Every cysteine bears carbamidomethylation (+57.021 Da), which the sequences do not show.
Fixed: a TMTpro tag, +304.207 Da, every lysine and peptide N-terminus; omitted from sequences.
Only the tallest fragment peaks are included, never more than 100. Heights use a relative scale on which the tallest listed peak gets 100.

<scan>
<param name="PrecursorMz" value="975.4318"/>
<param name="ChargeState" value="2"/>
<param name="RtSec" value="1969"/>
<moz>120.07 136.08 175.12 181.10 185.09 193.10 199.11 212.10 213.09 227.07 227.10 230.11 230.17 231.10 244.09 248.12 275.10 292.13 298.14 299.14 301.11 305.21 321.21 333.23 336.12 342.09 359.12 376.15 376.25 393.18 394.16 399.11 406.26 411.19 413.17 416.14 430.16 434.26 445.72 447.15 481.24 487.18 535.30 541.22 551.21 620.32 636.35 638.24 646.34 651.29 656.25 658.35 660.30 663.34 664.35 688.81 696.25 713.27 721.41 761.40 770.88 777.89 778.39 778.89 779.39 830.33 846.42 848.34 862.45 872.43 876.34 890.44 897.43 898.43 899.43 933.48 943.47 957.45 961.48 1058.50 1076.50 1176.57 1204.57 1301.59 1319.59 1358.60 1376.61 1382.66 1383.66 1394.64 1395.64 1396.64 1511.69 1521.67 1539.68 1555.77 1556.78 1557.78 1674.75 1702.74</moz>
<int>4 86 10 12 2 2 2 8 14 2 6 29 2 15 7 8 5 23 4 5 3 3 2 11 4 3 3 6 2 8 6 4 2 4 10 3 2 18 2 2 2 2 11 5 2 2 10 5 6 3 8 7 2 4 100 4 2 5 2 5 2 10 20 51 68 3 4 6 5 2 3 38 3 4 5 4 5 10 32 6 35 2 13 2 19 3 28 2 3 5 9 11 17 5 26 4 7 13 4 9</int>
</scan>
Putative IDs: {"ETEPEADQDGYYQT": "almost certain, 99%"}
Molecular formula: C77[13C]7H121N17[15N]2O34; Calculated mass: 1948.8499 Da; Mass error: -0.4 ppm; Explained intensity: 63%; Organism: Mus musculus
Assignments: 664.35 b3, 136.08 imm(Y), 890.44 b5, 1076.50 b7, 961.48 b6, 230.11 y2-H2O, 1376.61 b10, 1539.68 b11, 292.13 internal-YQ, 1319.59 b9, 434.26 b1, 1511.69 a11, 231.10 y2-NH3, 1204.57 b8, 535.30 b2, 413.17 internal-PEAD, 636.35 a3, 1702.74 b12, 656.25 internal-PEADQD, 393.18 y3-H2O, 248.12 y2, 244.09 internal-DQ, 227.10 internal-EP, 1058.50 b7-H2O, 394.16 y3-NH3, 646.34 b3-H2O, 943.47 b6-H2O, 541.22 internal-PEADQ, 1521.67 b11-H2O, 862.45 a5, 761.40 b4, 336.12 internal-DGY, 1674.75 a12, 298.14 internal-PEA, 933.48 a6, 120.07 y1, 411.19 y3, 359.12 internal-DQD, 305.21 tag ion, 1358.60 b10-H2O, 301.11 internal-QDG, 416.14 internal-DQDG, 872.43 b5-H2O, 406.26 a1, 430.16 internal-ADQD, 1301.59 b9-H2O, 1176.57 a8, 199.11 internal-EP-CO

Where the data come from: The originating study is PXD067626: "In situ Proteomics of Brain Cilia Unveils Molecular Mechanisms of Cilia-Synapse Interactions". The sample was prepared from Mus musculus. The digest was prepared with trypsin. Spectra were acquired by HCD fragmentation.